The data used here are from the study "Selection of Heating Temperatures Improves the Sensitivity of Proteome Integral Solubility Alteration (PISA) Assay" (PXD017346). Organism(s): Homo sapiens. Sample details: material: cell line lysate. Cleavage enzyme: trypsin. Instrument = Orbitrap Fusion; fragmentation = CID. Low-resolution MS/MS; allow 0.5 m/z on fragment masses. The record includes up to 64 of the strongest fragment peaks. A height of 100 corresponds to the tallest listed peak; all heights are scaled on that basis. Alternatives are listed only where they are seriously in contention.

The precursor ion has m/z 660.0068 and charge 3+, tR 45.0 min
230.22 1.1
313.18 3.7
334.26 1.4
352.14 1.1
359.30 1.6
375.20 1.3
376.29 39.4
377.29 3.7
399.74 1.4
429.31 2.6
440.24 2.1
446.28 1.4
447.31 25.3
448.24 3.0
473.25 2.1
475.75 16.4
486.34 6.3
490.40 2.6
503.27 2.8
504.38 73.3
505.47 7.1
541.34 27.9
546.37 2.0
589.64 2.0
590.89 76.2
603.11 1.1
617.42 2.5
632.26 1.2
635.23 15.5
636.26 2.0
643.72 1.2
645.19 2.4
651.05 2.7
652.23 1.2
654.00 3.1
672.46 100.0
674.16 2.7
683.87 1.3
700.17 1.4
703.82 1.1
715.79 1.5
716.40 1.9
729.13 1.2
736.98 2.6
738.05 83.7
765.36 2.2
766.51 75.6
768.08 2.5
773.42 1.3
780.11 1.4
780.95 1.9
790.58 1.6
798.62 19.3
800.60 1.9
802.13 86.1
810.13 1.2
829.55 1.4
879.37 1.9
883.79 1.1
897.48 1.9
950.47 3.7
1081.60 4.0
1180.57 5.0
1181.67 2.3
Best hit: [TMT6plex]-SMSC[Carbamidomethyl]ALAMVYMGAK[TMT6plex]
Certainty: 99%
Bond coverage: 7 of 13
Observed mass: 1976.999 Da
Order taken from the database: S1-A7
Assigned peaks:
230.22 1.1 "n/a"
313.18 3.7 "n/a"
334.26 1.4 "n/a"
352.14 1.1 "n/a"
359.30 1.6 "n/a"
375.20 1.3 "n/a"
376.29 39.4 "y1"
377.29 3.7 "y1 M+1"
399.74 1.4 "n/a"
429.31 2.6 "y2-H2O"
440.24 2.1 "n/a"
446.28 1.4 "n/a"
447.31 25.3 "y2"
448.24 3.0 "n/a"
473.25 2.1 "n/a"
475.75 16.4 "b7++"
486.34 6.3 "y3-H2O"
490.40 2.6 "n/a"
503.27 2.8 "n/a"
504.38 73.3 "y3"
505.47 7.1 "y3 M+1"
541.34 27.9 "b8++"
546.37 2.0 "n/a"
589.64 2.0 "n/a"
590.89 76.2 "b9++"
603.11 1.1 "n/a"
617.42 2.5 "y4-H2O"
632.26 1.2 "n/a"
635.23 15.5 "y4"
636.26 2.0 "y4 M+1"
643.72 1.2 "n/a"
645.19 2.4 "n/a"
651.05 2.7 "n/a"
652.23 1.2 "n/a"
654.00 3.1 "p-H2O+++"
672.46 100.0 "b10++"
674.16 2.7 "n/a"
683.87 1.3 "n/a"
700.17 1.4 "n/a"
703.82 1.1 "n/a"
715.79 1.5 "n/a"
716.40 1.9 "n/a"
729.13 1.2 "n/a"
736.98 2.6 "n/a"
738.05 83.7 "b11++"
765.36 2.2 "n/a"
766.51 75.6 "b12++"
768.08 2.5 "n/a"
773.42 1.3 "n/a"
780.11 1.4 "n/a"
780.95 1.9 "n/a"
790.58 1.6 "n/a"
798.62 19.3 "y5"
800.60 1.9 "n/a"
802.13 86.1 "b13++"
810.13 1.2 "n/a"
829.55 1.4 "n/a"
879.37 1.9 "n/a"
883.79 1.1 "n/a"
897.48 1.9 "n/a"
950.47 3.7 "b7"
1081.60 4.0 "b8"
1180.57 5.0 "b9"
1181.67 2.3 "b9 M+1"